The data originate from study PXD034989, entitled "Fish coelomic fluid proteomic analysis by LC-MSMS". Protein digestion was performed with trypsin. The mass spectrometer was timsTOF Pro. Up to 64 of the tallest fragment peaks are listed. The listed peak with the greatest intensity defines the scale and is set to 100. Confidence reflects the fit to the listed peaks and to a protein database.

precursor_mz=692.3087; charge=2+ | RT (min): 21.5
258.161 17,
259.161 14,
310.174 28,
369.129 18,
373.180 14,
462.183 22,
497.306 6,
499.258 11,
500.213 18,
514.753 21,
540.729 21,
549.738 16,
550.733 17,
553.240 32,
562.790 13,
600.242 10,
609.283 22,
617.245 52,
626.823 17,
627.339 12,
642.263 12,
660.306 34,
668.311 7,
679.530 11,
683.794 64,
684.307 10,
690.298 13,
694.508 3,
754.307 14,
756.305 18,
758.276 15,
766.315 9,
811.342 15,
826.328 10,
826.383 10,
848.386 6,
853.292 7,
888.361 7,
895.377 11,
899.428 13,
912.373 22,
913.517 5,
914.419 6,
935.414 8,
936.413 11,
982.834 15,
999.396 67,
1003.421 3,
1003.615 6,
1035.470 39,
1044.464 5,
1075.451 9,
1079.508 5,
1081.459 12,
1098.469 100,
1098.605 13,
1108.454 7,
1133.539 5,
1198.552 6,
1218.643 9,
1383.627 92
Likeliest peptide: WVVSSAHC[Carbamidomethyl]M[Oxidation]YK - probable
Mods: carbamidomethylation on C8 and oxidation on M9 | Calculated monoisotopic mass: 1382.6111 Da | Precursor mass error: -6.0 ppm | Intensity explained: 47% | Backbone bonds with an ion: 6 of 10 | Residues whose order the peaks leave open: W1-V2, S5-A6, C8-M9, Y10-K11
Assigned peaks:
| m/z | ion |
|---|---|
| 258.161 | a2 |
| 310.174 | y2 |
| 500.213 | y8 2+ |
| 540.729 | y9-H2O 2+ |
| 549.738 | y9 2+ |
| 617.245 | y4 |
| 683.794 | precursor-NH3 2+ |
| 754.307 | y5 |
| 912.373 | y7 |
| 999.396 | y8 |
| 1081.459 | y9-NH3 |
| 1098.469 | y9 |
| 1133.539 | y10-CH4SO |
| 1383.627 | precursor |